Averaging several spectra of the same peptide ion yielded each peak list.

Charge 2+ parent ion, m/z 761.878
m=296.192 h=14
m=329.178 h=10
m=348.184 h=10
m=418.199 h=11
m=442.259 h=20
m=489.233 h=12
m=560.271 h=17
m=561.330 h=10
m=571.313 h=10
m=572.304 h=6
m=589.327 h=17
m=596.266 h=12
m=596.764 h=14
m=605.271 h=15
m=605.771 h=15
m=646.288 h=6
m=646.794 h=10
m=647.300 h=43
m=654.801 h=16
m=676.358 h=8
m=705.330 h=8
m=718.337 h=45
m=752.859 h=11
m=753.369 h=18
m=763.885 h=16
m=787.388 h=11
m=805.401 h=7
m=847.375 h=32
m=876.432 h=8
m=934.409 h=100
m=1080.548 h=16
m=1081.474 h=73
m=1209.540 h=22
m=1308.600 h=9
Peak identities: 296.192: b3-H2O, 329.178: internal TVQ, 418.199: y3, 442.259: b4, 489.233: y4, 560.271: y5, 561.330: a5, 571.313: b5-H2O, 572.304: b5-NH3, 589.327: b5, 596.266: y11-H2O^2+, 596.764: y11-NH3^2+, 605.271: y11^2+, 605.771: y11^2+ M+1, 646.288: y12-NH3^2+, 647.300: y6, 654.801: y12^2+, 676.358: b6, 705.330: y13^2+, 718.337: y7, 752.859: precursor-H2O^2+, 753.369: precursor-H2O^2+ M+1, 787.388: b7-H2O, 805.401: b7, 847.375: y8, 876.432: b8, 934.409: y9, 1081.474: y10, 1209.540: y11, 1308.600: y12
Assignment: LTVQFSEASAAQDR
Assignment confidence: 99%
Modified residues: none
Formula: C64H103N19O24
Explained intensity: 92%
Order taken from the database: Q12-R14

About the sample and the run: The sample material stems from Zea mays. Fragmented using CID.